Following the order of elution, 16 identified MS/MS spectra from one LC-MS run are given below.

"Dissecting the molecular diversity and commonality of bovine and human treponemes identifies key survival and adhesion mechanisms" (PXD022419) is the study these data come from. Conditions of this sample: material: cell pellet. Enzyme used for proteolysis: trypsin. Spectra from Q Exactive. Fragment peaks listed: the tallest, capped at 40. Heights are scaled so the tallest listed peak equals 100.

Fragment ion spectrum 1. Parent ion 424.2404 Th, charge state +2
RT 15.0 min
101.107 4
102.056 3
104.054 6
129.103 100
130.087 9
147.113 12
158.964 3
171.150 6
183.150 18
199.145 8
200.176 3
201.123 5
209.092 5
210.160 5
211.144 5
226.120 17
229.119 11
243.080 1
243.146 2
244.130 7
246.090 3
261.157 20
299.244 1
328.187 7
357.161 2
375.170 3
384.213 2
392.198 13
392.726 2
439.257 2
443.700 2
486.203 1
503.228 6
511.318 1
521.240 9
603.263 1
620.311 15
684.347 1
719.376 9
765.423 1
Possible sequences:
* KVVEMNK [almost certain, 99%]
Matched intensity: 73%; Observed mass: 846.466 Da
Labelled peaks:
- 101.11: a1
- 102.06: Imm-E
- 104.05: Imm-M
- 129.10: y1-H2O
- 130.09: y1-NH3
- 147.11: y1
- 200.18: a2
- 210.16: b2-H2O
- 211.14: b2-NH3
- 243.15: y2-H2O
- 244.13: y2-NH3
- 261.16: y2
- 299.24: a3
- 328.19: internal-VVE
- 375.17: y3-NH3
- 392.20: y3
- 439.26: b4-NH3
- 503.23: y4-H2O
- 521.24: y4
- 620.31: y5
- 684.35: b6-NH3
- 719.38: y6

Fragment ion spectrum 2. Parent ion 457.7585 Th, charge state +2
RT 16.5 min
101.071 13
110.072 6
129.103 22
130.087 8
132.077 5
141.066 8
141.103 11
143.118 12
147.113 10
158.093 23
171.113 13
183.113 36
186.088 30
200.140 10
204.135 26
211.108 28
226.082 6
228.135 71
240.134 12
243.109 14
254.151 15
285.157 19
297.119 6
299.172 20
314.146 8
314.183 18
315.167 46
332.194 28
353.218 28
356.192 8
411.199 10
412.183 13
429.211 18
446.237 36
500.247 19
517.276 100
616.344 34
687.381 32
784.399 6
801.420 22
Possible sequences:
* INAVANQGK [almost certain, 99%]
Matched intensity: 82%; Observed mass: 913.502 Da
Labelled peaks:
- 101.07: Imm-Q
- 129.10: y1-H2O
- 130.09: y1-NH3
- 143.12: internal-AV-CO
- 147.11: y1
- 158.09: internal-NA-CO
- 171.11: internal-AV
- 186.09: internal-NA
- 200.14: a2
- 204.14: y2
- 211.11: b2-NH3
- 228.14: b2
- 243.11: internal-NQ
- 285.16: internal-NAV
- 299.17: b3
- 314.15: internal-ANQ
- 314.18: y3-H2O
- 315.17: y3-NH3
- 332.19: y3
- 356.19: internal-NAVA
- 429.21: y4-NH3
- 446.24: y4
- 500.25: y5-NH3
- 517.28: y5
- 616.34: y6
- 687.38: y7
- 784.40: y8-NH3
- 801.42: y8

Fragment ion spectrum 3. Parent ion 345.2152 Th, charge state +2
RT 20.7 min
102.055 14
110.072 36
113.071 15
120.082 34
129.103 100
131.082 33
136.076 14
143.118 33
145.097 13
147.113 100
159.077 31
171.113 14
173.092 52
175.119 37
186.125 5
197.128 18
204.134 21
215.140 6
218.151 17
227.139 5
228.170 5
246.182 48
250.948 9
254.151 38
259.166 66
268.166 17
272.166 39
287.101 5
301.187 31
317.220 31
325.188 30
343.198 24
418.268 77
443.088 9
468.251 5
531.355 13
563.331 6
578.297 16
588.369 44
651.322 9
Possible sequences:
* TGITAVK [almost certain, 99%]
Matched intensity: 61%; Observed mass: 688.416 Da
Labelled peaks:
- 129.10: y1-H2O
- 131.08: a2
- 143.12: internal-GI-CO
- 145.10: internal-TA-CO
- 147.11: y1
- 159.08: b2
- 171.11: internal-GI
- 173.09: internal-TA
- 197.13: internal-IT-H2O
- 215.14: internal-IT
- 228.17: y2-H2O
- 246.18: y2
- 254.15: b3-H2O
- 317.22: y3
- 343.20: internal-GITA
- 418.27: y4
- 531.36: y5
- 588.37: y6

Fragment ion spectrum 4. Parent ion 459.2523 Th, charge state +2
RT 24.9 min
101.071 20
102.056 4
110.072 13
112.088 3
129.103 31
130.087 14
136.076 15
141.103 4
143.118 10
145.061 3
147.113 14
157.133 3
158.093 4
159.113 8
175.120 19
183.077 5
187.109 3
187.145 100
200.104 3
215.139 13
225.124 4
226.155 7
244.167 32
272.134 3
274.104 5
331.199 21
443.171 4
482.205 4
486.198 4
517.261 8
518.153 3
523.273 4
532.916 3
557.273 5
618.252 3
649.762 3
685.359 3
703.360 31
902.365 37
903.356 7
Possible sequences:
* TLSVGESPK [almost certain, 99%]
Matched intensity: 61%; Observed mass: 916.490 Da
Labelled peaks:
- 102.06: Imm-E
- 129.10: y1-H2O
- 130.09: y1-NH3
- 147.11: y1
- 159.11: internal-SV-CO
- 187.11: internal-SV
- 187.15: a2
- 215.14: b2
- 226.16: y2-H2O
- 244.17: y2
- 274.10: internal-GES
- 331.20: y3
- 517.26: y5
- 685.36: y7-H2O
- 703.36: y7

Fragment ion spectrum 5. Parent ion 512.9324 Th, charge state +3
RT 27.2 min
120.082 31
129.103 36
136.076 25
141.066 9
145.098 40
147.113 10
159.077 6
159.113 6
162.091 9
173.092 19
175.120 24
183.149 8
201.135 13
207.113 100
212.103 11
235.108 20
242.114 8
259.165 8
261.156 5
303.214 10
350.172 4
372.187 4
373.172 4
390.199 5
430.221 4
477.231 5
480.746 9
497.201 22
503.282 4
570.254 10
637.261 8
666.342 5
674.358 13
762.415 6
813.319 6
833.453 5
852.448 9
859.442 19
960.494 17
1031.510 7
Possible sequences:
* SFIGTATGQNQEKR [almost certain, 99%]
Matched intensity: 48%; Observed mass: 1535.775 Da
Labelled peaks:
- 120.08: Imm-F
- 141.07: internal-GT-H2O
- 159.08: internal-GT
- 175.12: y1
- 207.11: a2
- 235.11: b2
- 303.21: y2
- 430.22: y7^2+
- 480.75: y8^2+
- 674.36: y5
- 859.44: y7
- 960.49: y8
- 1031.51: y9
Probably mixed in: TASVYIQDK, 2+, precursor 512.77. Ions: y1 147.11, b2 173.09, y3 390.20, y4 503.28, y5 666.34, y7 852.45

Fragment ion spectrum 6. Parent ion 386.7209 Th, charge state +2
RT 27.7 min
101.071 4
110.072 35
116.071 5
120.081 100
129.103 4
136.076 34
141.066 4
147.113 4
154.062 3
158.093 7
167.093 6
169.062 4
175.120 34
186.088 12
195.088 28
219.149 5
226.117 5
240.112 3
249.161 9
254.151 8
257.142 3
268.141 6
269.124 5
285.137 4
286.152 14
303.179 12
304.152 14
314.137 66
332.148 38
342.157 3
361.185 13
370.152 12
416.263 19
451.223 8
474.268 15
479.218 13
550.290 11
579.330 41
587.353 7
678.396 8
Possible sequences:
* ANILADR [highly likely, 90%]
Matched intensity: 15%; Observed mass: 771.427 Da
Labelled peaks:
- 158.09: a2
- 169.06: b2-NH3
- 175.12: y1
- 186.09: b2
- 361.19: y3
- 474.27: y4
- 587.35: y5

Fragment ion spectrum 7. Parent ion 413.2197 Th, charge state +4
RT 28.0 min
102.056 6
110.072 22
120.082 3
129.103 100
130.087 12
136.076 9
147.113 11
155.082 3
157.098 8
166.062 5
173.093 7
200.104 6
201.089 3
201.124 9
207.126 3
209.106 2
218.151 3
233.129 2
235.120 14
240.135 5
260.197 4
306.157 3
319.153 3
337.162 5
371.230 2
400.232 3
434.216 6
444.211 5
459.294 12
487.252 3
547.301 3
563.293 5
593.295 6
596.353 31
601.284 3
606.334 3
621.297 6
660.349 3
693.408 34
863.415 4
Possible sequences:
* GVAEKDLEDPHAQIK [highly likely, 90%]
Matched intensity: 79%; Observed mass: 1648.850 Da
Labelled peaks:
- 102.06: Imm-E
- 110.07: Imm-H
- 129.10: a2
- 130.09: y1-NH3
- 147.11: y1
- 157.10: b2
- 173.09: internal-AE-CO
- 200.10: internal-AQ
- 201.09: internal-AE
- 207.13: internal-PH-CO
- 235.12: internal-PH
- 260.20: y2
- 306.16: internal-PHA
- 337.16: internal-HAQ
- 371.23: y3-NH3
- 434.22: internal-PHAQ
- 444.21: internal-AEKD
- 459.29: y4
- 547.30: internal-PHAQI
- 596.35: y5
- 693.41: y6

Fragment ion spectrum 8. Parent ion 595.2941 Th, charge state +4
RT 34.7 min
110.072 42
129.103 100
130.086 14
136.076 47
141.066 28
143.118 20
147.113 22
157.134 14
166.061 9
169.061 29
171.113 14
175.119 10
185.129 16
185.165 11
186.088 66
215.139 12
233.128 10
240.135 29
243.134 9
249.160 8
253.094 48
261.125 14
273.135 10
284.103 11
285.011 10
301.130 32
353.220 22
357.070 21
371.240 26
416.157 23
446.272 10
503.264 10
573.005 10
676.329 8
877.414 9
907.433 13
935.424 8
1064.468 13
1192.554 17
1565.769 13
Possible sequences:
* ANVIYHDPYIKEC[+57.0215]VDDNGKK [highly likely, 90%]
Matched intensity: 49%; Observed mass: 2377.147 Da
Labelled peaks:
- 110.07: Imm-H
- 129.10: y1-H2O
- 130.09: y1-NH3
- 136.08: Imm-Y
- 147.11: y1
- 169.06: b2-NH3
- 186.09: b2
- 416.16: internal-YHD
- 446.27: y4
- 676.33: y6
- 935.42: y8
- 1064.47: y9
- 1192.55: y10
- 1565.77: y13

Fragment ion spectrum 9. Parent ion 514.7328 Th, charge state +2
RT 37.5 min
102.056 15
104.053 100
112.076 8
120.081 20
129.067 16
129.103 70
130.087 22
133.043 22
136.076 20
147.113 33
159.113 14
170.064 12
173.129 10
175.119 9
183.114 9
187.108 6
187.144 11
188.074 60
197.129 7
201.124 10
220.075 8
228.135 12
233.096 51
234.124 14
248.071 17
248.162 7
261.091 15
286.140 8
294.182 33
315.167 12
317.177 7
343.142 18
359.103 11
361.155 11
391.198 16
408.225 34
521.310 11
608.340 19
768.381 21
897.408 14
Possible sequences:
* MEC[+57.0215]SLNFK [almost certain, 99%]
Matched intensity: 71%; Observed mass: 1027.451 Da
Labelled peaks:
- 102.06: Imm-E
- 104.05: Imm-M
- 120.08: Imm-F
- 129.10: y1-H2O
- 130.09: y1-NH3
- 133.04: Imm-C(cam)
- 147.11: y1
- 173.13: internal-SL-CO
- 183.11: internal-SL-H2O
- 201.12: internal-SL
- 220.08: internal-C[+57.0215]S-CO
- 228.14: internal-LN
- 233.10: a2
- 248.07: internal-C[+57.0215]S
- 261.09: b2
- 294.18: y2
- 315.17: internal-SLN
- 343.14: internal-C[+57.0215]SL-H2O
- 361.16: internal-C[+57.0215]SL
- 391.20: y3-NH3
- 408.23: y3
- 521.31: y4
- 608.34: y5
- 897.41: y7

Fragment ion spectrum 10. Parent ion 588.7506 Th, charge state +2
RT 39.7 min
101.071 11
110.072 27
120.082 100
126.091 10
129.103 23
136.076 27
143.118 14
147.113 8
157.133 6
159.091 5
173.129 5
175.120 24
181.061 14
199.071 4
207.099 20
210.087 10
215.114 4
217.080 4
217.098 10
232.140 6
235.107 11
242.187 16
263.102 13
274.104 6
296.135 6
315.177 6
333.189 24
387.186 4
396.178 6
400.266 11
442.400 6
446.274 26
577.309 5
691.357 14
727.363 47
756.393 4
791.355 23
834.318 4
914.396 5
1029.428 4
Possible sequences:
* FDMSEYQEK [highly likely, 90%]
Matched intensity: 36%; Observed mass: 1175.487 Da
Labelled peaks:
- 101.07: Imm-Q
- 120.08: Imm-F
- 129.10: y1-H2O
- 136.08: Imm-Y
- 147.11: y1
- 235.11: a2
- 263.10: b2
- 387.19: y3-NH3
- 914.40: y7
- 1029.43: y8

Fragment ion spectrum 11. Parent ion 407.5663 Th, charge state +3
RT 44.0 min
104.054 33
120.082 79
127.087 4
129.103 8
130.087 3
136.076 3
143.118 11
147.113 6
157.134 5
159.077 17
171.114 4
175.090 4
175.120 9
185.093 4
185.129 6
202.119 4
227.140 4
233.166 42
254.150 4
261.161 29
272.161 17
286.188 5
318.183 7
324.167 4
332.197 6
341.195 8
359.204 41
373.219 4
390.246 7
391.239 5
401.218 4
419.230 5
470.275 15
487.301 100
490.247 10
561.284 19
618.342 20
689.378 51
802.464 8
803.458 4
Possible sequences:
* TGLFIAMPSRK [almost certain, 99%]
Matched intensity: 82%; Observed mass: 1219.677 Da
Labelled peaks:
- 104.05: Imm-M
- 120.08: Imm-F
- 129.10: y1-H2O
- 130.09: y1-NH3
- 143.12: internal-GL-CO
- 147.11: y1
- 157.13: internal-IA-CO
- 159.08: b2
- 171.11: internal-GL
- 185.09: internal-PS
- 185.13: internal-IA
- 233.17: internal-LF-CO
- 254.15: b3-H2O
- 261.16: internal-LF
- 272.16: b3
- 286.19: y2-NH3
- 318.18: internal-GLF
- 332.20: internal-FIA
- 341.20: internal-PSR
- 373.22: y3-NH3
- 390.25: y3
- 401.22: b4-H2O
- 419.23: b4
- 470.28: y4-NH3
- 487.30: y4
- 618.34: y5
- 689.38: y6
- 802.46: y7

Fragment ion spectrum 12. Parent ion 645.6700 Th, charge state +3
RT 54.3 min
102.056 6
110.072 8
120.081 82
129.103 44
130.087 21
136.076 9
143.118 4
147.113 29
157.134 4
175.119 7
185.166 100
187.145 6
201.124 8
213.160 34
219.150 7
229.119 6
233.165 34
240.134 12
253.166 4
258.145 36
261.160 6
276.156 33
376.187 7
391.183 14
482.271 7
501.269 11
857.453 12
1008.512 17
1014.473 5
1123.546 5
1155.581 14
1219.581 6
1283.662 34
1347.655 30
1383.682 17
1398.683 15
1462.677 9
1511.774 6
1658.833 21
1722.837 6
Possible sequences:
* IVFIDIRPDTM[+15.9949]NIDEK [highly likely, 90%]
Matched intensity: 81%; Observed mass: 1933.988 Da
Labelled peaks:
- 102.06: Imm-E
- 120.08: Imm-F
- 129.10: y1-H2O
- 130.09: y1-NH3
- 147.11: y1
- 185.17: a2
- 201.12: internal-ID-CO
- 213.16: b2
- 229.12: internal-ID
- 233.17: internal-FI-CO
- 258.15: y2-H2O
- 261.16: internal-FI
- 276.16: y2
- 376.19: internal-FID
- 391.18: y3
- 482.27: internal-DIRP
- 1014.47: y9-CH4SO
- 1283.66: y11-CH4SO
- 1347.66: y11
- 1398.68: y12-CH4SO
- 1462.68: y12
- 1511.77: y13-CH4SO
- 1658.83: y14-CH4SO
- 1722.84: y14

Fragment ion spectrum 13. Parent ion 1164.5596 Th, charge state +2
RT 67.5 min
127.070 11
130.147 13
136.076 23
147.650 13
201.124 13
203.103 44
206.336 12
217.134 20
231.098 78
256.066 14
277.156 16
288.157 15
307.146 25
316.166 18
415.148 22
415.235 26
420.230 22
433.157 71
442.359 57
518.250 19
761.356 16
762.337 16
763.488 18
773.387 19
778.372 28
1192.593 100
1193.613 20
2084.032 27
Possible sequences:
* TESDIYAENLPFAVQTELC[+57.0215]K [highly likely, 90%]
Matched intensity: 65%; Observed mass: 2327.105 Da
Labelled peaks:
- 136.08: Imm-Y
- 203.10: a2
- 231.10: b2
- 277.16: internal-IY
- 307.15: y2
- 316.17: internal-PFA
- 415.15: b4-H2O
- 415.24: internal-PFAV
- 420.23: y3
- 433.16: b4
- 761.36: y6-NH3
- 762.34: b7-H2O
- 778.37: y6
- 1192.59: y10

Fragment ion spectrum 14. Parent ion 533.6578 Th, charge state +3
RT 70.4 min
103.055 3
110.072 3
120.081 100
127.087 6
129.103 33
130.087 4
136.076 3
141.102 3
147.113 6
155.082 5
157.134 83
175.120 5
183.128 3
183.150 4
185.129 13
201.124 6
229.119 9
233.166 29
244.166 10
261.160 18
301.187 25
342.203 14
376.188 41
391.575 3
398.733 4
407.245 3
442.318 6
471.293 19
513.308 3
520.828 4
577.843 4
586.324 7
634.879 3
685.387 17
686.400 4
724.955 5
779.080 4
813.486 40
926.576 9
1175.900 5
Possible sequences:
* ALFLDLIKVDGIGPK [almost certain, 99%]
Matched intensity: 89%; Observed mass: 1597.952 Da
Labelled peaks:
- 120.08: Imm-F
- 127.09: internal-GP-CO
- 129.10: y1-H2O
- 130.09: y1-NH3
- 147.11: y1
- 155.08: internal-GP
- 157.13: a2
- 185.13: b2
- 201.12: internal-LD-CO
- 229.12: internal-LD
- 233.17: internal-LF-CO
- 244.17: y2
- 261.16: internal-LF
- 301.19: y3
- 342.20: internal-LDL
- 376.19: internal-FLD
- 398.73: y8-NH3^2+
- 407.25: y8^2+
- 471.29: y5
- 577.84: y11^2+
- 586.32: y6
- 685.39: y7
- 813.49: y8
- 926.58: y9

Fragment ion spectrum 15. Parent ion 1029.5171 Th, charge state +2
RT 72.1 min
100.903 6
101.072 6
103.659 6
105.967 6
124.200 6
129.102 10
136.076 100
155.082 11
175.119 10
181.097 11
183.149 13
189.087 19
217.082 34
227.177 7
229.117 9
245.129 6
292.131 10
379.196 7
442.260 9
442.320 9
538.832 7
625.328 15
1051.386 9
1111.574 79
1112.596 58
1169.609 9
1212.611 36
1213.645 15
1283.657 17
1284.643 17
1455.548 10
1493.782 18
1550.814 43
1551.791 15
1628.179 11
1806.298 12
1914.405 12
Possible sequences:
* SEYQGPLATPFIESLYSR [highly likely, 90%]
Matched intensity: 58%; Observed mass: 2057.020 Da
Labelled peaks:
- 101.07: Imm-Q
- 136.08: Imm-Y
- 155.08: internal-GP
- 175.12: y1
- 189.09: a2
- 217.08: b2
- 245.13: y2-NH3
- 625.33: y5
- 1111.57: y9
- 1212.61: y10
- 1283.66: y11
- 1493.78: y13
- 1550.81: y14

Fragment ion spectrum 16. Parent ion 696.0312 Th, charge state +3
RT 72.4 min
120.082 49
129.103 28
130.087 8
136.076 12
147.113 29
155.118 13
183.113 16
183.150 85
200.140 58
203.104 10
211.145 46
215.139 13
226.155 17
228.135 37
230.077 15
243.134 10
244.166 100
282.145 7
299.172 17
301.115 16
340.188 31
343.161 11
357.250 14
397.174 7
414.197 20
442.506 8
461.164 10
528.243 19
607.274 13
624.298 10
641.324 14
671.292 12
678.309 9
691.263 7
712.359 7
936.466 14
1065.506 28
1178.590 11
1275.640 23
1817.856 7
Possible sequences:
* NLADNLAVPLETDDFTLPK [almost certain, 99%]
Matched intensity: 88%; Observed mass: 2085.072 Da
Labelled peaks:
- 120.08: Imm-F
- 129.10: y1-H2O
- 130.09: y1-NH3
- 147.11: y1
- 183.15: internal-PL-CO
- 200.14: a2
- 211.15: internal-PL
- 215.14: internal-TL
- 226.16: y2-H2O
- 228.14: b2
- 230.08: internal-DN
- 243.13: internal-LE
- 244.17: y2
- 282.15: b3-NH3
- 299.17: b3
- 301.12: internal-ADN
- 340.19: internal-PLE
- 343.16: internal-DNL
- 357.25: y3
- 397.17: b4-NH3
- 414.20: b4
- 528.24: b5
- 624.30: b6-NH3
- 641.32: b6
- 671.29: internal-PLETDD
- 712.36: b7
- 936.47: y8
- 1065.51: y9
- 1178.59: y10
- 1275.64: y11